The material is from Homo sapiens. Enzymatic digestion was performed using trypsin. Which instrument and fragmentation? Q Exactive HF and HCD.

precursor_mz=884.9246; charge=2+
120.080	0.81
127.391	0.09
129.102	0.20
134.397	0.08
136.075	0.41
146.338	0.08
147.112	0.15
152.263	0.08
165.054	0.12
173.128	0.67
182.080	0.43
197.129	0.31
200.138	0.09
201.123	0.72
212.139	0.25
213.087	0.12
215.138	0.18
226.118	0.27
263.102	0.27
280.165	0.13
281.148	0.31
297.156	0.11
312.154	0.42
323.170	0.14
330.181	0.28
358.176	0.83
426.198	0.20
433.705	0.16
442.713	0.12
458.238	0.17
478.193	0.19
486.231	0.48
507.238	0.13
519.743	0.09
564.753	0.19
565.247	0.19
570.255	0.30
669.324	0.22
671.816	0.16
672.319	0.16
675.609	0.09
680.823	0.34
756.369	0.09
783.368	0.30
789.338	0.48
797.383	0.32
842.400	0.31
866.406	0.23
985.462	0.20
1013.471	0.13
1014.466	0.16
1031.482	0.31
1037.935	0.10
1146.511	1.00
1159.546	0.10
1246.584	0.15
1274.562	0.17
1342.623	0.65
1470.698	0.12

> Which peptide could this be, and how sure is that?
GAPPYPDVNTFDITVY (prob. 0.99)

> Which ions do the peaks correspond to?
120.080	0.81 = F immonium
127.391	0.09 = ?
129.102	0.20 = ?
134.397	0.08 = ?
136.075	0.41 = Y immonium
146.338	0.08 = ?
147.112	0.15 = ?
152.263	0.08 = ?
165.054	0.12 = ?
173.128	0.67 = ?
182.080	0.43 = y1
197.129	0.31 = ?
200.138	0.09 = ?
201.123	0.72 = ?
212.139	0.25 = ?
213.087	0.12 = ?
215.138	0.18 = ?
226.118	0.27 = b3
263.102	0.27 = ?
280.165	0.13 = ?
281.148	0.31 = y2
297.156	0.11 = ?
312.154	0.42 = internal PDV
323.170	0.14 = b4
330.181	0.28 = ?
358.176	0.83 = internal PPY
426.198	0.20 = internal PDVN
433.705	0.16 = ?
442.713	0.12 = ?
458.238	0.17 = a5
478.193	0.19 = internal NTFD
486.231	0.48 = b5
507.238	0.13 = ?
519.743	0.09 = ?
564.753	0.19 = ?
565.247	0.19 = ?
570.255	0.30 = internal PPYPD
669.324	0.22 = internal PPYPDV
671.816	0.16 = ?
672.319	0.16 = ?
675.609	0.09 = ?
680.823	0.34 = ?
756.369	0.09 = ?
783.368	0.30 = ?
789.338	0.48 = ?
797.383	0.32 = b8
842.400	0.31 = ?
866.406	0.23 = ?
985.462	0.20 = ?
1013.471	0.13 = ?
1014.466	0.16 = ?
1031.482	0.31 = ?
1037.935	0.10 = ?
1146.511	1.00 = ?
1159.546	0.10 = b11
1246.584	0.15 = ?
1274.562	0.17 = b12
1342.623	0.65 = ?
1470.698	0.12 = ?

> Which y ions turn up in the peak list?
y1 and y2.

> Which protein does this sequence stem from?
Hepatocyte growth factor receptor (MET, P08581), residues 1280 to 1295.

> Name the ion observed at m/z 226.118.
Ion: b3. m/z: 226.118. Corresponds to the first 3 residues (GAP), charge 1+.

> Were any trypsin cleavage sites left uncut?
None present.